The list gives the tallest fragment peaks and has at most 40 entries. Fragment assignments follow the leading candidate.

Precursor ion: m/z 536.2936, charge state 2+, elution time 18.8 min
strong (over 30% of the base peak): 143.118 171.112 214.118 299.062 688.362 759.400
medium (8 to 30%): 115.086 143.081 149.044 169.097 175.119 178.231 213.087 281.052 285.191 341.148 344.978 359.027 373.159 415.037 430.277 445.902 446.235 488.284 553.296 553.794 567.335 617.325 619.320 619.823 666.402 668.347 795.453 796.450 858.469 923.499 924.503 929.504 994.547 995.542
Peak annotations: nothing assigned
Putative IDs: unknown
Precursor neutral mass: 1070.573 Da

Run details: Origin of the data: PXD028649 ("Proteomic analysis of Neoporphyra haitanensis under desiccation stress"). Sample origin: Pyropia haitanensis. Recorded for this sample: material: thalli; treatment: hydrated (control). Digestion protease: trypsin. For these measurements the instrument was Orbitrap Fusion Lumos and fragmentation was done by HCD.